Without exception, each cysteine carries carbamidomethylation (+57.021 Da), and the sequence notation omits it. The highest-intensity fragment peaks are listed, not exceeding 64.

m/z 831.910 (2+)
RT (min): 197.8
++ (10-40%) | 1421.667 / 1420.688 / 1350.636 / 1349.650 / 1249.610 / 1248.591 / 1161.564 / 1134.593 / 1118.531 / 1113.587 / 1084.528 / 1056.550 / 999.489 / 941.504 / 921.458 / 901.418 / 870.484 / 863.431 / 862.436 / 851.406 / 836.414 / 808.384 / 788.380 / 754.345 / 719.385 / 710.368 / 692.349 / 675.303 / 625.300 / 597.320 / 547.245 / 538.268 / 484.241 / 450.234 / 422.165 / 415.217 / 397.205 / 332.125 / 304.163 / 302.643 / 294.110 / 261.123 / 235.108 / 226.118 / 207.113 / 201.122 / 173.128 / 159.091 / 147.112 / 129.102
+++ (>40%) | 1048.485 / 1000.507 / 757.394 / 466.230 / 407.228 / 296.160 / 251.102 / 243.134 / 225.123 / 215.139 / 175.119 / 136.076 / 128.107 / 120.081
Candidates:
1. [+42.0106]-ISATSIFFESMPYK (very high)
Mods: acetylation on the N-terminus
Elemental formula: C78H115N15O23S
Explained intensity: 50%
Cleavages seen: 11 of 13
Measured neutral mass: 1661.805 Da
Interpreted peaks:
- 147.11: y1
- 407.23: y3
- 538.27: y4
- 625.30: y5
- 754.35: y6
- 901.42: y7
- 1048.49: y8
- 1161.56: y9
- 1248.59: y10
- 1349.65: y11
- 1420.69: y12
- 243.13: b2
- 415.22: b4
- 129.10: y1-H2O
- 225.12: b2-H2O
- 296.16: b3-H2O
- 397.21: b4-H2O
- 484.24: b5-H2O
- 597.32: b6-H2O
- 128.11: a1
- 215.14: a2
- 173.13: int. SI-CO
- 201.12: int. SI
- 261.12: int. PY
- 120.08: immonium F
- 136.08: immonium Y

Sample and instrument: Origin (species): Homo sapiens. The sample: strain: OVISE; material: cultured cells; genotype: ARID1A mutant with tet-inducible wild-type ARID1A; treatment: doxycycline (ARID1A induction); dose: 1 µg/ml; time: 96 h; medium: RPMI 1640 with 10% fetal calf serum. The proteins were cleaved with trypsin. Precursor fragmentation: HCD.